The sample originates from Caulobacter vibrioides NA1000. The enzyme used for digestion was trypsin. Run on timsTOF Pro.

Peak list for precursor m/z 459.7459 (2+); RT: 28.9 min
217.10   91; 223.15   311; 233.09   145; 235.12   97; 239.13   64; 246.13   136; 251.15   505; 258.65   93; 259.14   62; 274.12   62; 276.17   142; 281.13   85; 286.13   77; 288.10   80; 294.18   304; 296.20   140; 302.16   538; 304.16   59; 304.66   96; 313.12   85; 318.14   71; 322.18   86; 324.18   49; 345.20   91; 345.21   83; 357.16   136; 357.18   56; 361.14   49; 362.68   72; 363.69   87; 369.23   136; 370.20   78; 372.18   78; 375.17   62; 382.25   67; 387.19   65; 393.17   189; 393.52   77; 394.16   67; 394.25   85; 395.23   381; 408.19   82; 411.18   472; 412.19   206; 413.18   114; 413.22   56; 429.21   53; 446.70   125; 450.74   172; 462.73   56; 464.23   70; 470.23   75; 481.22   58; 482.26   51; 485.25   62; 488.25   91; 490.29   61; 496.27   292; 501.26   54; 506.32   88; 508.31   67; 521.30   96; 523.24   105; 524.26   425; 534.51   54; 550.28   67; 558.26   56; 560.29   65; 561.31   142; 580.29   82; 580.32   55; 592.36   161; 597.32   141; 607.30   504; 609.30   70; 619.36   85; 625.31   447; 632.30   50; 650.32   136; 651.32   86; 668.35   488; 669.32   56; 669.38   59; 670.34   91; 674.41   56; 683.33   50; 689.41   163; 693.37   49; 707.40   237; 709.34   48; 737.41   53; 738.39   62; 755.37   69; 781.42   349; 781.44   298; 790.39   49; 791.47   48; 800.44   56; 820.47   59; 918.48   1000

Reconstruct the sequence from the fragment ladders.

The precursor sits at m/z 459.7459 with charge 2+, so the neutral mass is 917.477 Da.

Stepping through the y ions from the C-terminus, beginning from water plus a proton (19.018):
y2 294.18: +275.16 = a gap that may be F + K (this step gives no order)
y3 395.23: +101.05 = T
y4 508.31: +113.08 = L/I
y5 668.35: +160.04 = C(+57.02)
y6 781.42: +113.07 = L/I
From the last y ion to the whole peptide (MH+): 137.06 = H

Series: b; read from: N-terminus; start: a proton (1.007):
b2 251.15: +250.14 = a gap that may be H + L/I (this step gives no order)
b3 411.18: +160.03 = C(+57.02)
b4 524.26: +113.08 = L/I
b5 625.31: +101.05 = T
From the last b ion to the whole peptide (MH+, less water): 275.16 = a gap that may be F + K (this step gives no order)

Putting the steps together: HLC[Carbamidomethyl]LT{275.16}. This is not a full sequence. L is written for L/I.

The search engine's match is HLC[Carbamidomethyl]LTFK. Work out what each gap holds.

- FK: calculated 275.163, observed 275.16
Its calculated mass is 917.479 Da, and the precursor gives 917.477.

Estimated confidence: 99%
Fragment annotation: 223.15 [a_2]; 251.15 [b_2]; 276.17 [y_2-H2O]; 294.18 [y_2]; 304.16 [b_5-H2O 2+]; 357.16 [C[Carbamidomethyl]LT-H2O internal]; 375.17 [C[Carbamidomethyl]LT internal]; 393.17 [b_3-H2O]; 395.23 [y_3]; 411.18 [b_3]; 450.74 [p-H2O 2+]; 488.25 [LC[Carbamidomethyl]LT internal]; 490.29 [y_4-H2O]; 508.31 [y_4]; 524.26 [b_4]; 607.30 [b_5-H2O]; 625.31 [b_5]; 650.32 [y_5-H2O]; 651.32 [y_5-NH3]; 668.35 [y_5]; 781.42 [y_6]; 918.48 [p]